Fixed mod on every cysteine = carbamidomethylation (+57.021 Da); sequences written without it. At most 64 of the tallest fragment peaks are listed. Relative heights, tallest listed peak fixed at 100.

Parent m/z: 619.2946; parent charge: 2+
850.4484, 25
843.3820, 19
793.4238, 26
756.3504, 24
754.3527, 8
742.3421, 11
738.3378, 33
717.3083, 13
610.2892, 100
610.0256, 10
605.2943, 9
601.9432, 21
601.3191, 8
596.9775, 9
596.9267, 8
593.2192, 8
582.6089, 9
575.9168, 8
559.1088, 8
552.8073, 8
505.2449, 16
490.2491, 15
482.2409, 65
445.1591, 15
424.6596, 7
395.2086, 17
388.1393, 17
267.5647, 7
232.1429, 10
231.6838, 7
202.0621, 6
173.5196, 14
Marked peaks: y2 at 232.1429, b3 at 388.1393, y3 at 395.2086, b4 at 445.1591, y4 at 482.2409, y9(2+) at 490.2491, precursor-H2O(2+) at 610.2892, b7-H2O at 738.3378, b7 at 756.3504, y7 at 793.4238, b8 at 843.3820, y8 at 850.4484
Best match: [+27.9949]-TEEGPTLSYGR (confidence 90%)
Modified residues: formylation on the N-terminus | Chemical formula: C52H80N14O21 | Theoretical neutral mass: 1236.5622 Da | Error: +10.0 ppm | Intensity explained: 65% | Cleavages seen: 6 of 10 | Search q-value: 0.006 | Protein: Matrin-3 (MATR3, P43243) | Protein positions: 150-160 | Species: Homo sapiens | Precursor neutral mass: 1236.575 Da

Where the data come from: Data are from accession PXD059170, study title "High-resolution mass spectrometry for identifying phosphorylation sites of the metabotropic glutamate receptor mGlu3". Source organism: Homo sapiens. Recorded for this sample: strain: HEK293F; material: purified mGlu3-beta-arrestin1-scFv30 protein complex; genotype: co-expression of FLAG-mGlu3, beta-arrestin1-scFv30 and GRK2; medium: SMM293-TII expression medium; time: 48 h post-transfection; extract: Fe-NTA phosphopeptide enrichment of tryptic digest. Digestion was done with trypsin. The instrument in this experiment was Orbitrap Fusion; ions were fragmented by CID.